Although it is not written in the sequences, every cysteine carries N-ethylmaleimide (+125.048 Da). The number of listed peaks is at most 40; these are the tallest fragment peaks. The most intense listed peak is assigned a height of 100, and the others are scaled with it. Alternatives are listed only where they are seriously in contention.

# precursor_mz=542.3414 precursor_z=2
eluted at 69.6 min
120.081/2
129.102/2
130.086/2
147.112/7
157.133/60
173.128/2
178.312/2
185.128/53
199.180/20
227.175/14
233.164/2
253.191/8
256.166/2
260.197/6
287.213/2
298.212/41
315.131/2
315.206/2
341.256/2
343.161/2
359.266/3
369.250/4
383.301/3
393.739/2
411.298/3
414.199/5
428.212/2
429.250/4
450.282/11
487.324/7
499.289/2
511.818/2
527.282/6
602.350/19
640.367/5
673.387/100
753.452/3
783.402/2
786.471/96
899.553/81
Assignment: ALLLADQVLK (0.99)
Modifications: none; Molecular formula: C50H90N12O14; Intensity explained: 92%; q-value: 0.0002; From protein: Actin cytoskeleton organization protein (FGENESH: predicted gene_7.191, A0A0K3CHD2); Taxon: Rhodotorula toruloides; Order not fixed by the main ion series: A1-L2
Ion assignments: y1 147.112, y2 260.197, y3 359.266, y4 487.324, y5 602.350, y6 673.387, y7 786.471, y7 2+ 393.739, y8 899.553, y8 2+ 450.282, b2 185.128, b3 298.212, b4 411.298, y1-H2O 129.102, y1-NH3 130.086, y3-H2O 341.256, a2 157.133, a4 383.301, internal-LL-CO 199.180, internal-LL 227.175, internal-ADQ 315.131, internal-DQV 343.161, internal-ADQV 414.199, internal-LADQ 428.212

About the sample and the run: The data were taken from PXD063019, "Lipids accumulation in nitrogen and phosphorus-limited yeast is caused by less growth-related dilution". Species in the dataset: Yarrowia lipolytica and Rhodotorula toruloides. The sample: strain: IFO0880; material: cells; method: label-free data-dependent acquisition, Orbitrap Fusion Lumos. Proteolysis: trypsin. Fragmentation mode: HCD.